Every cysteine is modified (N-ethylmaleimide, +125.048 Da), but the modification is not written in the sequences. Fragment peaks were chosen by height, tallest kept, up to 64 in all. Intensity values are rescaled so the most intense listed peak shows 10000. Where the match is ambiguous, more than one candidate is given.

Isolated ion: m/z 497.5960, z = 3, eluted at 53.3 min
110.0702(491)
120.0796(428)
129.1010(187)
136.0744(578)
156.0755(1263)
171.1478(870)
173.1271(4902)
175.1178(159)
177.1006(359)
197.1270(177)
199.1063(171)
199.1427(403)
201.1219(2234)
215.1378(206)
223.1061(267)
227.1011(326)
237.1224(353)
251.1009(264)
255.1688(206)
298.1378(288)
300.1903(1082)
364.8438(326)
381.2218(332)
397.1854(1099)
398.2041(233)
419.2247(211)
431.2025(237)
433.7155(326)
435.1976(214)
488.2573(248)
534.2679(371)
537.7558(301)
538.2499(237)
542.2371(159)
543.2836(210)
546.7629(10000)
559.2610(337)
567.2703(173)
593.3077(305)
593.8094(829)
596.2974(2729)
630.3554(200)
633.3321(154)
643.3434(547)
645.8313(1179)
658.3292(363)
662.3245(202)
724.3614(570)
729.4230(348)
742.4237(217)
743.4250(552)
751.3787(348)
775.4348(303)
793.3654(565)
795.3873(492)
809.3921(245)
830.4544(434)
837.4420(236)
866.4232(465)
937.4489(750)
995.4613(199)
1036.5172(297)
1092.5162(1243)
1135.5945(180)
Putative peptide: SLVVPEAHVQFQH (0.99)
Modified residues: none
Molecular formula: C68H103N19O19
Calculated mass: 1489.7678 Da
Precursor error: -1.1 ppm
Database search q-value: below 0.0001
From protein: 40S ribosomal protein s18 (FGENESH: predicted gene_2.380, A0A061AEQ7)
Peptide ends: one end was not made by the enzyme
Residues whose order the peaks leave open: S1-L2, F11-Q12
Annotated peaks: 110.0702: immonium H | 120.0796: immonium F | 156.0755: y1 | 171.1478: internal-VV-CO | 173.1271: a2 | 197.1270: internal-VP | 199.1063: internal-PE-CO | 199.1427: internal-VV | 201.1219: b2 | 227.1011: internal-PE | 298.1378: internal-PEA | 300.1903: b3 | 431.2025: y3 | 433.7155: y7²⁺ | 435.1976: internal-PEAH | 534.2679: internal-PEAHV | 537.7558: y9-H2O²⁺ | 538.2499: y9-NH3²⁺ | 542.2371: y4-NH3 | 546.7629: y9²⁺ | 559.2610: y4 | 596.2974: y10²⁺ | 645.8313: y11²⁺ | 658.3292: y5 | 662.3245: internal-PEAHVQ | 795.3873: y6 | 866.4232: y7 | 995.4613: y8 | 1092.5162: y9

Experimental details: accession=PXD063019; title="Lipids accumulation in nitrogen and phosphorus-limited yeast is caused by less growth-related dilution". Species listed for the study: Yarrowia lipolytica and Rhodotorula toruloides. Recorded for this sample: strain: IFO0880; material: cells; method: label-free data-dependent acquisition, Orbitrap Fusion Lumos. The protein sample was treated with trypsin for digestion. For these spectra the fragmentation method was HCD.